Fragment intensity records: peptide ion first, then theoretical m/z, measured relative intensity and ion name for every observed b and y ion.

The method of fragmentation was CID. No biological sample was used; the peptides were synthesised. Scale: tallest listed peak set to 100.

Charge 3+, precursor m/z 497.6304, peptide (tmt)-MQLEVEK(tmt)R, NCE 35
175.119/9% = y1
266.692/100% = y2++
331.213/1% = y3++
361.211/7% = b1
380.748/97% = y4++
445.269/3% = y5++
489.269/16% = b2
532.377/4% = y2
565.840/12% = y7++
602.353/20% = b3
658.886/43% = b7++
661.419/3% = y3
731.396/64% = b4
760.488/1% = y4
830.464/5% = b5
889.530/1% = y5
959.507/27% = b6

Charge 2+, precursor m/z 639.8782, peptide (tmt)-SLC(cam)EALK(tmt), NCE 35
317.202/47% = b1
376.276/81% = y1
430.286/34% = b2
489.360/44% = y2
560.397/100% = y3
590.317/31% = b3
689.440/43% = y4
719.360/83% = b4
790.397/70% = b5
849.470/88% = y5
903.481/63% = b6
962.554/48% = y6

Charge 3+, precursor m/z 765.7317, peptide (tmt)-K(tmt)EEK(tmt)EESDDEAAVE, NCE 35
247.129/3% = y2
358.739/2% = b2++
423.260/1% = b3++
587.428/2% = b1
601.889/2% = b4++
666.411/6% = b5++
730.932/5% = b6++
774.448/1% = b7++
831.961/15% = b8++
889.475/18% = b9++
953.996/13% = b10++
989.515/29% = b11++
1025.033/100% = b12++
1074.567/14% = b13++

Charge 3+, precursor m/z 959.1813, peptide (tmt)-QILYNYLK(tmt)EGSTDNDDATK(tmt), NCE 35
358.229/22% = b1
376.276/15% = y1
471.313/22% = b2
477.323/8% = y2
504.246/2% = y7++
548.361/58% = y3
584.397/22% = b3
663.387/36% = y4
747.460/34% = b4
778.414/6% = y5
812.479/56% = b9++
840.990/16% = b10++
861.503/18% = b5
869.947/12% = y12++
884.506/19% = b11++
892.457/49% = y6
926.489/21% = y13++
935.030/12% = b12++
992.543/94% = b13++
1007.484/18% = y7
1024.567/16% = b6
1049.565/11% = b14++
1065.042/18% = y15++
1107.078/29% = b15++
1108.532/11% = y8
1137.651/20% = b7
1146.573/36% = y16++
1164.592/100% = b16++
1195.564/7% = y9
1200.110/5% = b17++
1203.115/36% = y17++
1250.634/13% = b18++
1252.585/26% = y10
1259.657/37% = y18++
1381.628/10% = y11
1494.908/2% = b8
1623.951/2% = b9
1738.886/2% = y12
1984.079/1% = b13

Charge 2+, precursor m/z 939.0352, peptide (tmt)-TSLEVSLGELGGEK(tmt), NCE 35
331.218/8% = b1
376.276/24% = y1
418.250/16% = b2
505.318/5% = y2
531.334/20% = b3
562.340/17% = y3
619.361/55% = y4
660.377/100% = b4
732.445/55% = y5
759.445/68% = b5
846.477/47% = b6
861.488/29% = y6
918.509/85% = y7
959.561/17% = b7
1016.583/21% = b8
1031.593/33% = y8
1118.625/90% = y9
1145.625/43% = b9
1217.694/47% = y10
1258.709/29% = b10
1315.731/10% = b11
1346.736/25% = y11
1372.752/4% = b12
1459.821/12% = y12
1501.795/17% = b13
1546.853/13% = y13

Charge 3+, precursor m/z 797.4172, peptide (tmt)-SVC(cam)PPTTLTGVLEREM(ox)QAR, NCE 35
246.156/1% = y2
317.202/15% = b1
374.215/3% = y3
403.701/14% = y6++
416.271/25% = b2
468.222/19% = y7++
521.250/11% = y4
574.298/4% = y9++
576.301/85% = b3
602.809/6% = y10++
650.293/10% = y5
653.333/5% = y11++
673.354/5% = b4
709.875/4% = y12++
760.398/14% = y13++
770.407/99% = b5
806.394/1% = y6
810.922/3% = y14++
859.449/5% = y15++
871.455/25% = b6
907.975/63% = y16++
935.436/70% = y7
972.502/14% = b7
987.990/57% = y17++
1009.018/13% = b16++
1037.525/32% = y18++
1073.048/13% = b17++
1085.586/100% = b8
1108.566/41% = b18++
1186.634/6% = b9
1243.655/4% = b10
1342.724/5% = b11
1455.808/4% = b12
1584.850/13% = b13

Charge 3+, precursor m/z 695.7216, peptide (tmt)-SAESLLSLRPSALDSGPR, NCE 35
416.225/94% = y4
450.233/4% = y9++
517.282/6% = b3
584.825/2% = y11++
593.853/19% = b9++
604.314/2% = b4
642.380/8% = b10++
644.336/2% = y6
684.883/2% = y13++
685.896/8% = b11++
715.373/2% = y7
717.398/8% = b5
777.956/4% = b13++
784.941/4% = y15++
802.405/2% = y8
830.482/6% = b6
835.470/100% = b14++
878.986/4% = b15++
899.458/21% = y9
907.497/13% = b16++
917.514/2% = b7
956.023/8% = b17++

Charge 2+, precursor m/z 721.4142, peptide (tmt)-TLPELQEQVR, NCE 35
330.177/2% = y5++
331.218/30% = b1
386.719/1% = y6++
402.246/13% = y3
444.302/53% = b2
499.767/3% = y8++
531.289/4% = y4
556.309/2% = y9++
659.347/5% = y5
670.397/30% = b4
772.431/26% = y6
783.481/14% = b5
901.474/3% = y7
911.540/14% = b6
998.527/100% = y8
1040.583/15% = b7
1111.611/23% = y9
1168.641/7% = b8
1267.710/10% = b9

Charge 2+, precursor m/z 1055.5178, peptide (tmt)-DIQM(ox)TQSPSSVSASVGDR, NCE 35
345.197/67% = b1
458.281/33% = b2
586.340/67% = b3
691.337/100% = y7
962.481/67% = b6
1061.522/67% = y11
1148.554/100% = y12
1377.661/67% = y14
1419.699/33% = b11
1935.917/67% = b17